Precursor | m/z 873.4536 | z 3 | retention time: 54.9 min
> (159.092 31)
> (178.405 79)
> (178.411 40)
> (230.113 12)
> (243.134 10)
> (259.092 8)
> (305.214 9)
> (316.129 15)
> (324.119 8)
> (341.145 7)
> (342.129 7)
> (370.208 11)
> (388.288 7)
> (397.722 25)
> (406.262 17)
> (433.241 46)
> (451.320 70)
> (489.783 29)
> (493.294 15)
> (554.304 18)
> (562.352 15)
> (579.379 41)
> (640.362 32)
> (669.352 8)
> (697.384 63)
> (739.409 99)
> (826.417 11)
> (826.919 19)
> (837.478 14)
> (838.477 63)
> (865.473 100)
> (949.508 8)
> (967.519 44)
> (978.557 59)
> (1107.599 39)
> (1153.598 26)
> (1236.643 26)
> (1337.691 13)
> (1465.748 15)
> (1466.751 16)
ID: (+304.21)-TSFGPALEETQWEVC(+57.02)QK(+304.21)
Certainty: very strong
Elemental formula: C104[13C]14H182N24[15N]4O36S; Precursor error: +1.8 ppm; Cleavages seen: 15 of 16; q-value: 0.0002; Source protein: Leucine zipper putative tumor suppressor 1 (LZTS1, Q9Y250); Protein positions: 371-387; Measured neutral mass: 2617.339 Da; Residues the ladder does not order: P5-A6
What each peak is:
  159.09 immonium W
  230.11 int. TQ
  243.13 int. LE
  259.09 int. EE
  305.21 intact tag
  316.13 int. WE
  370.21 y3(2+)
  406.26 b1
  451.32 y1
  493.29 b2
  562.35 y2-NH3
  579.38 y2
  640.36 b3
  697.38 b4
  739.41 y3
  837.48 a6
  838.48 y4
  865.47 b6
  949.51 y5-H2O
  967.52 y5
  978.56 b7
  1107.60 b8
  1153.60 y6
  1236.64 b9
  1337.69 b10
  1465.75 b11
  1466.75 b11+i

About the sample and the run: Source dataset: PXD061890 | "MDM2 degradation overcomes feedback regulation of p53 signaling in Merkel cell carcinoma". Source species: Homo sapiens. Protease used: trypsin. Mass spectrometer: Orbitrap Fusion Lumos. Fragmentation method: HCD.